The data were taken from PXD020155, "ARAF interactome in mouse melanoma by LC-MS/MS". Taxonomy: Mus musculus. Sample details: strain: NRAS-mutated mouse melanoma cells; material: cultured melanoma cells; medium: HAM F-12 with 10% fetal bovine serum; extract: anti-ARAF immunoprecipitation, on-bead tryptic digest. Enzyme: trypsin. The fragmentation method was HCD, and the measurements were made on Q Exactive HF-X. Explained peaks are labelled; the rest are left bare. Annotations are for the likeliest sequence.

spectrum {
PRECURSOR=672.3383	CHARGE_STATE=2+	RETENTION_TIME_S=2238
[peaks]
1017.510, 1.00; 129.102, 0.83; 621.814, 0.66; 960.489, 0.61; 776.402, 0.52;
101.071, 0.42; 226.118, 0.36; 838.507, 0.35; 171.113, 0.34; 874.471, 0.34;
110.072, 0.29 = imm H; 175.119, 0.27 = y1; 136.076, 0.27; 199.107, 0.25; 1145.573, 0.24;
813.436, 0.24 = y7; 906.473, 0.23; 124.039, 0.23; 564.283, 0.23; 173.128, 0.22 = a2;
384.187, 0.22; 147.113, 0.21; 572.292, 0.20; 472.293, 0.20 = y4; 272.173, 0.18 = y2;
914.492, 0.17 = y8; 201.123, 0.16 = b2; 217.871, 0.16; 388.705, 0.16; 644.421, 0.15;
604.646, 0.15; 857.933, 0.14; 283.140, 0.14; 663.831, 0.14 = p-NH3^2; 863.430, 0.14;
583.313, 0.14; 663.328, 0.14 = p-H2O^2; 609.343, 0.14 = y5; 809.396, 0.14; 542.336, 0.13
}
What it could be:
1) LSNDTGFHSLPR [99%]
Mass error: -0.7 ppm; Source protein: NHS-like protein 1 (Nhsl1, Q8CAF4); Protein positions: 320-331; Taxon: Mus musculus; Measured neutral mass: 1342.662 Da